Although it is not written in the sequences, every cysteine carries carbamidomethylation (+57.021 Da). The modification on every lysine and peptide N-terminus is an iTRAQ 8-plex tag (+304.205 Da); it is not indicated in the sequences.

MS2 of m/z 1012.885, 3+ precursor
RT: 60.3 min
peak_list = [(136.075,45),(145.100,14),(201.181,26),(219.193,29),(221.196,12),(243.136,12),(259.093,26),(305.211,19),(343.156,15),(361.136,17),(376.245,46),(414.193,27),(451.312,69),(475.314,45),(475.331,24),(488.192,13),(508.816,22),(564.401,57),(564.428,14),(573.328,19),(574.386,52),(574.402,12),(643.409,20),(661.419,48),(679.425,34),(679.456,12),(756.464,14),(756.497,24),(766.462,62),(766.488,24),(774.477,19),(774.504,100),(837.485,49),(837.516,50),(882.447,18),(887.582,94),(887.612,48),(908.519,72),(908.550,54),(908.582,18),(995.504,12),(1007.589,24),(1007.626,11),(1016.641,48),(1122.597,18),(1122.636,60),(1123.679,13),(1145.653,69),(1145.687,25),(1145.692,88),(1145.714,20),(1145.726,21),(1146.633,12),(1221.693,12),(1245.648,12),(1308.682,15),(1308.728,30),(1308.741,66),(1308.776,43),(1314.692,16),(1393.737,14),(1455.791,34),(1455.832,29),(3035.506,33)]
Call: AVVSIIEEYFSTGDVDVAASDLK
Certainty: 99%
Mods: only the fixed ones; Explained intensity: 54%; Bond coverage: 20 of 22; Measured neutral mass: 3035.633 Da; Order not shown by the fragments: S11-T12, G13-D14
Peak labels: b5 774.504 | b6 887.582 | y1 451.312 | b9 1308.741 | y4 766.462 | y8 1122.636 | y2 564.401 | y6 908.550 | b3 574.386 | y5 837.485 | b4 661.419 | b7 1016.641 | b1 376.245 | b2 475.314 | imm. Y 136.075 | y3 679.425 | b10 1455.791 | int. EE 259.093 | b8 1145.687 | b5-H2O 756.497 | y7 1007.589 | b4-H2O 643.409 | cleaved tag 305.211 | int. STGD 361.136 | y11 1393.737 | y9 1221.693

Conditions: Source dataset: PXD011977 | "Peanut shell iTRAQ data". Species sampled: Arachis hypogaea. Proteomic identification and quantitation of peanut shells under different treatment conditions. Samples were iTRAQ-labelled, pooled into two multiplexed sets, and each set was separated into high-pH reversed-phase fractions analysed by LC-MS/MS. Conditions of this sample: run type: fraction series; material: shell; extract: high-pH reversed-phase peptide fraction; itraq channels: mixed treatment conditions. Digest: trypsin. Data were collected on TripleTOF 5600.